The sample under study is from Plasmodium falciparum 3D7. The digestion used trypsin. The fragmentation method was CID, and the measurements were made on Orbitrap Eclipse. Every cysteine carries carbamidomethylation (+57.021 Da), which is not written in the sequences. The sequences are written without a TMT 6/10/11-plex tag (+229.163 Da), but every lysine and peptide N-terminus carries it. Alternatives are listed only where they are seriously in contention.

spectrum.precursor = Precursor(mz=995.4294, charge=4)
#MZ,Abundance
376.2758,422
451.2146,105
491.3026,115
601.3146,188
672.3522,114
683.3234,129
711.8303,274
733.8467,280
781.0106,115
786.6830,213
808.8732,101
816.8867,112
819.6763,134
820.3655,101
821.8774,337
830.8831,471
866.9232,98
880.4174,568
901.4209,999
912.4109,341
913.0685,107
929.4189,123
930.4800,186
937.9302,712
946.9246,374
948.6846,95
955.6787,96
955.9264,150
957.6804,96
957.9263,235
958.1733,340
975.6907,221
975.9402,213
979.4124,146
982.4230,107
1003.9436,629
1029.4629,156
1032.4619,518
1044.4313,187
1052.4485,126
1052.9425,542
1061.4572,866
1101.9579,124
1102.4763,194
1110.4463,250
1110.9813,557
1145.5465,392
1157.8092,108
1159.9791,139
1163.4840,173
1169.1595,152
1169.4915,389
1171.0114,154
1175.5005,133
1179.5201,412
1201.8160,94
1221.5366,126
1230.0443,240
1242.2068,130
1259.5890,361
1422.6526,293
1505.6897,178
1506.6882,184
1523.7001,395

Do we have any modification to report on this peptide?
Yes, this peptide carries phosphorylation on S16.

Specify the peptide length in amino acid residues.
Residues: 29.

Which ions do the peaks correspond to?
376.2758 is y(1) | 491.3026 is y(2) | 601.3146 is b(3) | 672.3522 is b(4) | 683.3234 is y(9)²⁺ | 733.8467 is y(10)²⁺ | 821.8774 is b(12)-H2O²⁺ | 830.8831 is b(12)²⁺ | 880.4174 is b(13)²⁺ | 901.4209 is b(6) | 912.4109 is y(13)²⁺ | 929.4189 is b(14)-NH3²⁺ | 937.9302 is b(14)²⁺ | 946.9246 is y(14)-H3PO4²⁺ | 1003.9436 is y(15)-H3PO4²⁺ | 1029.4629 is b(16)-H3PO4²⁺ | 1032.4619 is b(7) | 1044.4313 is b(24)³⁺ | 1061.4572 is y(16)-H3PO4²⁺ | 1110.4463 is y(16)²⁺ | 1110.9813 is y(17)-H3PO4²⁺ | 1145.5465 is b(8) | 1159.9791 is y(17)²⁺ | 1163.4840 is b(27)³⁺ | 1179.5201 is y(18)-H3PO4²⁺ | 1201.8160 is b(28)³⁺ | 1230.0443 is y(19)-H3PO4²⁺ | 1259.5890 is b(9) | 1422.6526 is b(10) | 1505.6897 is b(11)-H2O | 1506.6882 is b(11)-H2O 13C | 1523.7001 is b(11)

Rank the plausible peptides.
1. QNEANDMLNYTHVDNS(+79.97)NNETSCRNNNEDK (98%)